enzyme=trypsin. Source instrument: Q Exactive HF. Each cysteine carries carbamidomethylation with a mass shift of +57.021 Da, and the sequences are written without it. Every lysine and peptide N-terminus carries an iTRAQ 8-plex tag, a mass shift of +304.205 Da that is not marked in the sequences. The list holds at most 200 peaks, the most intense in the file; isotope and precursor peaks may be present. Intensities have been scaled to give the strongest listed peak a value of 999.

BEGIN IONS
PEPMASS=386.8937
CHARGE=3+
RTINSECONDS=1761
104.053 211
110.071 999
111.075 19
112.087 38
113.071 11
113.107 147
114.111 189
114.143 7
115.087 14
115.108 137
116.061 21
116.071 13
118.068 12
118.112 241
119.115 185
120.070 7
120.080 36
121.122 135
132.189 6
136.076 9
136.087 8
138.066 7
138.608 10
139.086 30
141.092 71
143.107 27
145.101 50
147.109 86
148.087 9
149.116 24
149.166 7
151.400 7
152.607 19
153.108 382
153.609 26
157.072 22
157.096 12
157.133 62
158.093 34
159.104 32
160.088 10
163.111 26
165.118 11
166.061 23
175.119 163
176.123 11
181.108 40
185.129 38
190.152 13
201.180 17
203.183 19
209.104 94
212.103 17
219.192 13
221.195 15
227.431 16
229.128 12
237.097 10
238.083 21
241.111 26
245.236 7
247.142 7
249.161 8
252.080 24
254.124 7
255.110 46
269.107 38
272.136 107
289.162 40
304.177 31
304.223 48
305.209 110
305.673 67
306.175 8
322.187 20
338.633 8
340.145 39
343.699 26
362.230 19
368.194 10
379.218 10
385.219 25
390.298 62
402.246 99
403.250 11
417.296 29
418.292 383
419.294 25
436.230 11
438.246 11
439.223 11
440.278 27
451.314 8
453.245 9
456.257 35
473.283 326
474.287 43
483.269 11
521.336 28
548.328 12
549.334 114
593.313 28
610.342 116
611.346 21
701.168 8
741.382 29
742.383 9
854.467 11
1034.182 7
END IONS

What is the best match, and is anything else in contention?
1) IMHAINR 99%

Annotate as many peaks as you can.
110.071 immonium H
418.292 b1
473.283 y4
118.112 tag reporter
104.053 immonium M
114.111 tag reporter
119.115 tag reporter
175.119 y1
113.107 tag reporter
115.108 tag reporter
121.122 tag reporter
610.342 y5
549.334 b2
272.136 y2-NH3
402.246 y3
209.104 int HA
305.673 y5²⁺
157.133 int AI-CO
390.298 a1
474.287 y4 isotope
289.162 y2
181.108 int HA-CO
340.145 int MHA
269.107 int MH
185.129 int AI
112.087 immonium R-NH3
456.257 y4-NH3
158.093 y1-NH3
741.382 y6
593.313 y5-NH3
521.336 a2
241.111 int MH-CO
343.699 b3²⁺
419.294 b1 isotope
385.219 y3-NH3
611.346 y5 isotope
322.187 int HAI
111.075 immonium H isotope
403.250 y3 isotope
436.230 int HAIN
176.123 y1 isotope
379.218 b4²⁺
742.383 y6 isotope
306.175 y5²⁺ isotope